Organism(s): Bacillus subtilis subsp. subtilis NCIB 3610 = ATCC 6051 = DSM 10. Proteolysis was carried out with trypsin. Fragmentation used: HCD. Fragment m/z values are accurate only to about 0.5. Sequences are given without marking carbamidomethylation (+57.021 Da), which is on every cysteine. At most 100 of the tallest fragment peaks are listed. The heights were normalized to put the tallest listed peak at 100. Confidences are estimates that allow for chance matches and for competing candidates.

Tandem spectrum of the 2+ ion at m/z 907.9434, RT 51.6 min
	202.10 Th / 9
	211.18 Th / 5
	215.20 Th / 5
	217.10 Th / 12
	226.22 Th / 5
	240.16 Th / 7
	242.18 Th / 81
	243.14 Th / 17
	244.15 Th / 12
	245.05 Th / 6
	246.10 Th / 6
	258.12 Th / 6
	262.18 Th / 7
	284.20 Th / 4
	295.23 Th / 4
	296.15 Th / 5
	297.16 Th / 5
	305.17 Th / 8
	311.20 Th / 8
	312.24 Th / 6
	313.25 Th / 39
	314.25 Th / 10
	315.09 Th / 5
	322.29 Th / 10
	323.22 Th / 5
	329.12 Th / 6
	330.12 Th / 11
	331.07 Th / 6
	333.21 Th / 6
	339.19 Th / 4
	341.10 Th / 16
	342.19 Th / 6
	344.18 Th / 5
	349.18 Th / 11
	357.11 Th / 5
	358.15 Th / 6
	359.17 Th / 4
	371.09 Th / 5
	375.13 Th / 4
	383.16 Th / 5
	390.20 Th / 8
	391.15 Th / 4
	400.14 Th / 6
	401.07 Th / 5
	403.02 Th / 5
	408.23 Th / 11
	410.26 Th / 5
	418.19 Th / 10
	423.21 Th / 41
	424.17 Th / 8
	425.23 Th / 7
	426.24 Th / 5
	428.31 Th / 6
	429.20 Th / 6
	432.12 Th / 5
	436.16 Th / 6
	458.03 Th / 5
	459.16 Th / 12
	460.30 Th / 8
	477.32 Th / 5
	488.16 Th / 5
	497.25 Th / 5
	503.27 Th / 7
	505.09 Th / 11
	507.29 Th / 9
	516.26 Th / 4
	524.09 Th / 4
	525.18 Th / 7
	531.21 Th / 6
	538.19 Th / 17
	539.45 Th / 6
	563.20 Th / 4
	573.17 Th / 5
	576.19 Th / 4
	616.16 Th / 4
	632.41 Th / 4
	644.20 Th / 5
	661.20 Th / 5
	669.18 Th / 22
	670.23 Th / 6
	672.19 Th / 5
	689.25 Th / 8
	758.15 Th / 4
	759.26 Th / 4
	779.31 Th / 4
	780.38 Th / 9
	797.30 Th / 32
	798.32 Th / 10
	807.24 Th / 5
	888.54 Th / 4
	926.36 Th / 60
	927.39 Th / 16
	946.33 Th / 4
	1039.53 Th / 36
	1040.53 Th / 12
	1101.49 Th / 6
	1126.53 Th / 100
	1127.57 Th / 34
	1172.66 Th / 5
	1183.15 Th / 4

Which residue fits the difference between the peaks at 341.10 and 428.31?
With a residue mass of 87.03, serine (S) matches the gap of 87.21.

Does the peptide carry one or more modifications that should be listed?
No, none.

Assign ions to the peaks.
242.18 (b3) | 305.17 (y2-NH3) | 313.25 (a4) | 322.29 (y2) | 341.10 (b4) | 400.14 (a5) | 410.26 (b5-H2O) | 423.21 (y3) | 424.17 (y3 iso1) | 428.31 (b5) | 525.18 (b6-NH3) | 538.19 (y4) | 669.18 (y5) | 670.23 (y5 iso1) | 689.25 (b7) | 779.31 (y6-H2O) | 780.38 (y6-NH3) | 797.30 (y6) | 798.32 (y6 iso1) | 926.36 (y7) | 927.39 (y7 iso1) | 1039.53 (y8) | 1040.53 (y8 iso1) | 1126.53 (y9) | 1127.57 (y9 iso1)

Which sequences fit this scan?
AIGVSNFSIEQMDTFR [99%]